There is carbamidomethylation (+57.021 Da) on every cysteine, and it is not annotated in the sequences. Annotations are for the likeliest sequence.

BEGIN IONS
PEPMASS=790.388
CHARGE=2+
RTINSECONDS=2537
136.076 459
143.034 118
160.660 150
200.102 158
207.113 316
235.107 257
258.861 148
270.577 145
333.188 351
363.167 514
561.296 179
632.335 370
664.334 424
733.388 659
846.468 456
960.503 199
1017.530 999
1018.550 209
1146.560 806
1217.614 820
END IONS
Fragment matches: 333.188 -> y3 +TGR, 561.296 -> y5 +EV, 632.335 -> y6 +A, 733.388 -> y7 +T, 846.468 -> y8 +L, 960.503 -> y9 +N, 1017.530 -> y10 +G, 1146.560 -> y11 +E, 1217.614 -> y12 +A, 235.107 -> b2 +YA, 363.167 -> b3 +Q, 664.334 -> y13-18^2, 207.113 -> a2, 200.102 -> int(AQ), 136.076 -> imm(Y)
Peptide matches:
1. YAQAEGNLTAEVTGR (confidence 99%)
Mods: none
Chemical formula: C66H106N20O25
Monoisotopic mass: 1578.7638 Da
Species: Aspergillus oryzae
Measured neutral mass: 1578.761 Da
Order not shown by the fragments: Y1-A2, E11-V12, T13-R15

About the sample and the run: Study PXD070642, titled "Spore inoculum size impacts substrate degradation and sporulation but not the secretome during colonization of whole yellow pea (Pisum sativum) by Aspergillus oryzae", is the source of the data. The study covers Lathyrus oleraceus and Aspergillus oryzae RIB40. Sample conditions: material: aqueous extract of colonized pea; time: 7 days; medium: whole yellow pea (solid-state fermentation). Digested with trypsin. Acquired on Orbitrap Exploris 480.